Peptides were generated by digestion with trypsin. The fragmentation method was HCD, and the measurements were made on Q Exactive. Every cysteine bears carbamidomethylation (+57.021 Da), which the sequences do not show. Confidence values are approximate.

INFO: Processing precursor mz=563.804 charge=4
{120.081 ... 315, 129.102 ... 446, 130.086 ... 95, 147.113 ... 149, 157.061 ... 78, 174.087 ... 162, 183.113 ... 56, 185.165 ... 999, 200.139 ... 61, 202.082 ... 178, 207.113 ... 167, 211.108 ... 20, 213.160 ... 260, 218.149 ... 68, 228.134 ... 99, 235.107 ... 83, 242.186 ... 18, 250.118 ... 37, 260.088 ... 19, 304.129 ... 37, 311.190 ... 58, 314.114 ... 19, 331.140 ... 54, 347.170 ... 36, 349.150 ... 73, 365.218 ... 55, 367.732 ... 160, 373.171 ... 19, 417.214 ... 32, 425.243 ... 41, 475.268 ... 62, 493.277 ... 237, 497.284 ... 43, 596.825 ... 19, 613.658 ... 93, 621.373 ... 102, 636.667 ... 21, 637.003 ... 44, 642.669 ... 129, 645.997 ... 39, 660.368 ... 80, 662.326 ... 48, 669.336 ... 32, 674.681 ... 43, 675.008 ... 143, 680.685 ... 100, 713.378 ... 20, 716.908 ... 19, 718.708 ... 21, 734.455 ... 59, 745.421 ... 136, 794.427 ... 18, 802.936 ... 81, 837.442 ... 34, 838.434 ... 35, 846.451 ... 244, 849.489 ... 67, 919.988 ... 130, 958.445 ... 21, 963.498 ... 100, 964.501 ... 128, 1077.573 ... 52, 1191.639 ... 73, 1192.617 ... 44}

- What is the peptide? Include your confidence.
  VLNSFSDGLKNIDDLKGAFAK
How sure: 99%

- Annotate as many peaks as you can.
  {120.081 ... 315 imm F, 129.102 ... 446 y1-H2O, 130.086 ... 95 y1-NH3, 147.113 ... 149 y1, 157.061 ... 78 unknown, 174.087 ... 162 internal NS-CO, 183.113 ... 56 y3^2, 185.165 ... 999 a2, 200.139 ... 61 y2-H2O, 202.082 ... 178 internal NS, 207.113 ... 167 internal SF-CO, 211.108 ... 20 unknown, 213.160 ... 260 b2, 218.149 ... 68 y2, 228.134 ... 99 internal LN, 235.107 ... 83 internal SF, 242.186 ... 18 internal LK, 250.118 ... 37 unknown, 260.088 ... 19 internal SDG, 304.129 ... 37 unknown, 311.190 ... 58 y6^2, 314.114 ... 19 unknown, 331.140 ... 54 internal NSF-H2O, 347.170 ... 36 internal GAFA, 349.150 ... 73 internal NSF, 365.218 ... 55 y3, 367.732 ... 160 y7^2, 373.171 ... 19 internal SDGL, 417.214 ... 32 unknown, 425.243 ... 41 y8^2, 475.268 ... 62 unknown, 493.277 ... 237 y5, 497.284 ... 43 y14^3, 596.825 ... 19 unknown, 613.658 ... 93 y17^3, 621.373 ... 102 y6, 636.667 ... 21 unknown, 637.003 ... 44 unknown, 642.669 ... 129 y18^3, 645.997 ... 39 unknown, 660.368 ... 80 y12^2, 662.326 ... 48 unknown, 669.336 ... 32 unknown, 674.681 ... 43 unknown, 675.008 ... 143 unknown, 680.685 ... 100 y19^3, 713.378 ... 20 unknown, 716.908 ... 19 y13^2, 718.708 ... 21 unknown, 734.455 ... 59 y7, 745.421 ... 136 y14^2, 794.427 ... 18 y15-NH3^2, 802.936 ... 81 y15^2, 837.442 ... 34 y16-H2O^2, 838.434 ... 35 unknown, 846.451 ... 244 y16^2, 849.489 ... 67 y8, 919.988 ... 130 y17^2, 958.445 ... 21 unknown, 963.498 ... 100 y18^2, 964.501 ... 128 y9, 1077.573 ... 52 unknown, 1191.639 ... 73 y11, 1192.617 ... 44 unknown}

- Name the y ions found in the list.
  y1, y2, y3, y5, y6, y7, y8, y9, y11, y12, y13, y14, y15, y16, y17, y18 and y19.

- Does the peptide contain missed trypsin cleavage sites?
  The peptide has 2, after K10 and K16.